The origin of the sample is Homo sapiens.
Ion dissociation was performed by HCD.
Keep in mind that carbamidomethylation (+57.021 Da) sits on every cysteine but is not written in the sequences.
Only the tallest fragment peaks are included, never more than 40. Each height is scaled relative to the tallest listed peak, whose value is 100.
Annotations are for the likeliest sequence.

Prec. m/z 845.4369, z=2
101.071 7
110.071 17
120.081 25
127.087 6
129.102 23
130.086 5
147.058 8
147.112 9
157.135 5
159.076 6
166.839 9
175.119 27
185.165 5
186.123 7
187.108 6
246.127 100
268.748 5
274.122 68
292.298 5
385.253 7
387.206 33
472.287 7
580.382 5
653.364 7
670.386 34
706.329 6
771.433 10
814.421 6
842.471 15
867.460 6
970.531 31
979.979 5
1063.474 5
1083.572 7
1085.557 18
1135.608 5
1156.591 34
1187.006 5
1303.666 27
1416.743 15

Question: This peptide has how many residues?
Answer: Number of residues: 15.

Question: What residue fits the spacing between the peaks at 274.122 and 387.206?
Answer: Observed 113.084, residue mass 113.084, matched to leucine or isoleucine (L/I).

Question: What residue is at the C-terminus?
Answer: That is arginine (R).

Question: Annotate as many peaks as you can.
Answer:
* 175.119 = y1 +R
* 385.253 = y3 +PI
* 472.287 = y4 +S
* 670.386 = y6 +PT
* 771.433 = y7 +T
* 842.471 = y8 +A
* 970.531 = y9 +Q
* 1085.557 = y10 +D
* 1156.591 = y11 +A
* 1303.666 = y12 +F
* 1416.743 = y13 +L
* 274.122 = b2 +[Carbamyl]-MV
* 387.206 = b3 +L
* 653.364 = y6-17
* 147.058 = a1
* 246.127 = a2
* 101.071 = imm Q
* 120.081 = imm F

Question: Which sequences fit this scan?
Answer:
1. [Carbamyl]-MVLFADQATPTSPIR	0.99

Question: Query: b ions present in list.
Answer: b2 and b3.

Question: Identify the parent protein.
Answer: Filamin-A (FLNA, P21333), residues 849 to 863.